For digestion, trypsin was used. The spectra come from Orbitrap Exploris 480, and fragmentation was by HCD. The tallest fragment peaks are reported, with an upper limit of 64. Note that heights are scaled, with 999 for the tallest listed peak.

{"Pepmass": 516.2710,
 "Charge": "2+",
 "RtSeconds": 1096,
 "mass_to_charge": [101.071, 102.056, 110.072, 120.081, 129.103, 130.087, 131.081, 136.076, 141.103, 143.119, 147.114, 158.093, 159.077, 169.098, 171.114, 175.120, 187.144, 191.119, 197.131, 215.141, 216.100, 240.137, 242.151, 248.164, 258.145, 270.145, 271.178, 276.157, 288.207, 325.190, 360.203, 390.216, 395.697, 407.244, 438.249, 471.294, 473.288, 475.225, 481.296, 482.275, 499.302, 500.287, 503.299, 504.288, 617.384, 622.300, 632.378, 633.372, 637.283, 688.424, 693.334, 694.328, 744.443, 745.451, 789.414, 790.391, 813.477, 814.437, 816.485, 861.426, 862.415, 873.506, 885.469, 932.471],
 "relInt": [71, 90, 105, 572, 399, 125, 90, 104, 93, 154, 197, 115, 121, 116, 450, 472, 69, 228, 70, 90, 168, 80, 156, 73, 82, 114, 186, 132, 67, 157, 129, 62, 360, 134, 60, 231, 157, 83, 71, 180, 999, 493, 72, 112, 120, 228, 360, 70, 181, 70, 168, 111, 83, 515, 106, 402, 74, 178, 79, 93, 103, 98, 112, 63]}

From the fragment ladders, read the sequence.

Charge 2+ and m/z 516.2710 put the neutral mass of the precursor at 1030.527 Da.

Take water plus a proton (19.018) as the start and read the y series from the C-terminus:
y1 175.120: +156.102 = R
y 360.203: +185.083 = tentatively A + N, or G + Q, order unknown
y 475.225: +115.022 = D
y 622.300: +147.075 = F
y 693.334: +71.034 = A
y 790.391: +97.057 = P
y 861.426: +71.035 = A
y 932.471: +71.045 = A
Taking the last y ion from MH+ leaves 99.06 = V

The b ions, taken from the N-terminus, build up from a proton (1.007):
b2 171.114: +170.107 = tentatively A + V, or G + L/I, order unknown
b3 242.151: +71.037 = A

From these steps alone: VAAPAFD[185.083 Da]R.

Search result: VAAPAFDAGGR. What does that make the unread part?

185.083 Da is AGG, whose residues add up to 185.080.
The peptide's calculated mass is 1030.520 Da.

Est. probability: 0.99
Ion assignments: 120.081 [F immonium], 143.119 [a2], 158.093 [y1-NH3], 171.114 [b2], 175.120 [y1], 240.137 [int. AAP], 242.151 [b3], 360.203 [y4], 395.697 [y8^2], 475.225 [y5], 622.300 [y6], 693.334 [y7], 790.391 [y8], 861.426 [y9], 932.471 [y10]